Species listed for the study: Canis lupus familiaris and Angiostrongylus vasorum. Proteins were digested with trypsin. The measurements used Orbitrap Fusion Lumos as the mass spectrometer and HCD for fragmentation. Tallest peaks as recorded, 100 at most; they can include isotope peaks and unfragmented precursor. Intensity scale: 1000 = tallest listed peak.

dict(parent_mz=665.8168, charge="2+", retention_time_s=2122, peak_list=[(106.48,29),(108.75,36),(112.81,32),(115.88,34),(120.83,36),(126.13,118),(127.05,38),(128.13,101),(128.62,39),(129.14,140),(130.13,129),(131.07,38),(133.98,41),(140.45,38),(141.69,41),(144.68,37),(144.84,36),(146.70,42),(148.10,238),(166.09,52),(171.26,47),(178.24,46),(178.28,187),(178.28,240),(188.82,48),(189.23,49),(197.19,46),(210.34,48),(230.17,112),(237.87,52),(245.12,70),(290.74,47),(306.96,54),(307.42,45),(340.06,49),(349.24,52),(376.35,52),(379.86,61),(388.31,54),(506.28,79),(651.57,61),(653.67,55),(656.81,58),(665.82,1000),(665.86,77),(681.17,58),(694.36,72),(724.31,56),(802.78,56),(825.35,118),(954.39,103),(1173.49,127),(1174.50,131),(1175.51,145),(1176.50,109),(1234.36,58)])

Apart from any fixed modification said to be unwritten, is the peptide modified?
Yes. Reportable: a TMT 6/10/11-plex tag on the N-terminus and carbamidomethylation on C7.

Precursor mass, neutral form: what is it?
Take the m/z, subtract 1.00728, multiply what remains by 2, and you get 1329.619 Da.

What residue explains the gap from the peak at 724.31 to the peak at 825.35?
A gap of 101.04 fits threonine (T), residue mass 101.05.

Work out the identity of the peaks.
126.13 (tag reporter) | 128.13 (tag reporter) | 129.14 (tag reporter) | 130.13 (tag reporter) | 230.17 (intact tag) | 245.12 (y2-NH3) | 349.24 (a1) | 506.28 (b2) | 656.81 (p-H2O^2+) | 665.82 (p^2+) | 694.36 (b4) | 724.31 (y6) | 825.35 (y7) | 954.39 (y8)

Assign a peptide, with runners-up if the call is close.
  (tmt)-FETSSQC(cam)SR [99%]

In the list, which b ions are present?
b2 and b4.

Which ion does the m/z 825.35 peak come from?
m/z 825.35, ion y7, the last 7 residues (TSSQCSR), charge 1+.

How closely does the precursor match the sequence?
Computed m/z 665.8166, giving +0.3 ppm error.